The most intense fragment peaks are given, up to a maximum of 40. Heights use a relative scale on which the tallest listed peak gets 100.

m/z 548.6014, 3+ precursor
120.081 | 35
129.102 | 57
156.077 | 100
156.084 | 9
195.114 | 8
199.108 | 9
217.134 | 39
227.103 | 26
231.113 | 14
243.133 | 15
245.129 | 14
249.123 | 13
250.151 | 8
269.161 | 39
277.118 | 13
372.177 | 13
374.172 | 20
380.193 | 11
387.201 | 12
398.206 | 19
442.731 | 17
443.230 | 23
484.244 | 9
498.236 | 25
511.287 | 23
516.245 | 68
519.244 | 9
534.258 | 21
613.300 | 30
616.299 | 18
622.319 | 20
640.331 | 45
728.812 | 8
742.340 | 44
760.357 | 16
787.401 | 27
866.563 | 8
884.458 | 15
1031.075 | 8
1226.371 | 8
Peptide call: EFKEPEPFELELH [99%]
Modifications: none; Chemical formula: C77H110N16O24; Theoretical neutral mass: 1642.7879 Da; Mass error: -3.4 ppm; Bond coverage: 9 of 12; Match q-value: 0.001; Protein match: AT-rich interactive domain-containing protein 4A isoform X2 (LOC113504862, A0A7E5WQX1); Observed mass: 1642.782 Da; Termini: one end was not made by the enzyme; Order taken from the database: E1-F2, K3-E4, P5-E6
Ions assigned: 120.081 imm F, 156.077 y1, 199.108 internal-EP-CO, 217.134 internal-PF-CO, 227.103 internal-EP, 243.133 internal-EL, 245.129 internal-PF, 249.123 a2, 269.161 y2, 277.118 b2, 372.177 internal-ELE, 374.172 internal-EPF, 380.193 y3-H2O, 387.201 b3-H2O, 398.206 y3, 442.731 y7++, 484.244 internal-KEPE, 511.287 y4, 516.245 b4-H2O, 519.244 internal-FELE, 534.258 b4, 613.300 b5-H2O, 616.299 internal-PFELE, 622.319 y5-H2O, 640.331 y5, 742.340 b6-H2O, 760.357 b6, 787.401 y6, 884.458 y7

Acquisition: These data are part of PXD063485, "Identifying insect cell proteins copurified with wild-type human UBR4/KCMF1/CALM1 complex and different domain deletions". Sample origin: Trichoplusia ni. Experimental condition: strain: High Five cells; material: purified recombinant human UBR4/KCMF1/CALM1 complex with copurified insect proteins; extract: HisTrap affinity and size-exclusion purification. The proteins were cleaved with Asp-N. Which instrument and fragmentation? Orbitrap Exploris 480 and HCD.